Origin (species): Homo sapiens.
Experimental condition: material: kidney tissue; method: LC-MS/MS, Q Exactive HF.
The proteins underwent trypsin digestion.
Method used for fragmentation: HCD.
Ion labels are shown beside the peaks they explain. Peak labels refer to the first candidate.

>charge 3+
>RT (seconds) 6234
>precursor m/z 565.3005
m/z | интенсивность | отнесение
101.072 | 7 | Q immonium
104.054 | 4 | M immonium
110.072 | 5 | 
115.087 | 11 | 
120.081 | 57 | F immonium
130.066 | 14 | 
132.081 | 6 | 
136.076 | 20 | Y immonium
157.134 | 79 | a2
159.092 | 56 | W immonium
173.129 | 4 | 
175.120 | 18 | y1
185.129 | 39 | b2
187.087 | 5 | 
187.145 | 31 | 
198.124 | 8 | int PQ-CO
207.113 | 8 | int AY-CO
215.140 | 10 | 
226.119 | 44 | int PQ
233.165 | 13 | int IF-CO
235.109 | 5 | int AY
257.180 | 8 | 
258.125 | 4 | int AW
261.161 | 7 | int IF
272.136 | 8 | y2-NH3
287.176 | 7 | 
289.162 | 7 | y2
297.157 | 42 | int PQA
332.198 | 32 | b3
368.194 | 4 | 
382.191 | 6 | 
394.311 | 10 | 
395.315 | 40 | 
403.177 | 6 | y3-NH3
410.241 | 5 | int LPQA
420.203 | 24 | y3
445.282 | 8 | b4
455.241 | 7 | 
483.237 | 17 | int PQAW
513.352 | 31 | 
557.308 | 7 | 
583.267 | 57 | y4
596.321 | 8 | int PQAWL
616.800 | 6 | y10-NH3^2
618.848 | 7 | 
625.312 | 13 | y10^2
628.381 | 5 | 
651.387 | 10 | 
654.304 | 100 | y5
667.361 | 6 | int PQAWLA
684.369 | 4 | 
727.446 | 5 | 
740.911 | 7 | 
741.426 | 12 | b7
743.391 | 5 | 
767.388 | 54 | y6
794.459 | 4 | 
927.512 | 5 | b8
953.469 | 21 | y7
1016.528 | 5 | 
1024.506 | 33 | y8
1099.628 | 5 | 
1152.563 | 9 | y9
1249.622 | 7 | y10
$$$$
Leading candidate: AIFLPQAWLAYMNR 0.99
Chemical formula: C81H120N20O18S | Calculated monoisotopic mass: 1692.8810 Da | Error: -0.8 ppm | Share of listed intensity explained: 76% | From protein: Focadhesin (FOCAD, Q5VW36) | Taxon: Homo sapiens